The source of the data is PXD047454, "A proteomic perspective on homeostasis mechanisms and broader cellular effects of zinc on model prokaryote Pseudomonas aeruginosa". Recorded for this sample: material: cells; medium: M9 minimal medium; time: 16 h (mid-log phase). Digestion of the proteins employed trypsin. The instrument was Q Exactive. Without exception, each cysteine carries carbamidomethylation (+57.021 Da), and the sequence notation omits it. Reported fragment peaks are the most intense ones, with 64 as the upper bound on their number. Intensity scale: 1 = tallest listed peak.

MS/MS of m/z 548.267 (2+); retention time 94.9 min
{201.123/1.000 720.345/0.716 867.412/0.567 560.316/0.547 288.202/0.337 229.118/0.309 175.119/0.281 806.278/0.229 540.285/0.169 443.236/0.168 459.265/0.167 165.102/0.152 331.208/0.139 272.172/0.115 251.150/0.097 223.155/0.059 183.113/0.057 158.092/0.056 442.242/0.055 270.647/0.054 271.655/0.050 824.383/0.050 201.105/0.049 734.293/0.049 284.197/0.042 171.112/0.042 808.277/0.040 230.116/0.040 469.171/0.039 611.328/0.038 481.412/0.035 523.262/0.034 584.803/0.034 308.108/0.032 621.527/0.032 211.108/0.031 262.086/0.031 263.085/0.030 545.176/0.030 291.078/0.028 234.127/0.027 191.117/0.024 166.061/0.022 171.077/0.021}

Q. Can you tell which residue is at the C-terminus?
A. Arginine, i.e. R.

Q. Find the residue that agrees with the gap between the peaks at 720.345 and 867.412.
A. The distance between the peaks is 147.067, which fits the residue mass of phenylalanine (F), 147.068.

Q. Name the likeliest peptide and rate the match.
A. DLFCTQGVR
Confidence: 99%

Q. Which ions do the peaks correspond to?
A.
- 201.12: a2
- 720.35: y6
- 867.41: y7
- 560.32: y5
- 229.12: b2
- 175.12: y1
- 459.27: y4
- 331.21: y3
- 158.09: y1-NH3
- 442.24: y4-NH3
- 271.66: y5-H2O++
- 308.11: int FC
- 211.11: b2-H2O
- 262.09: int CT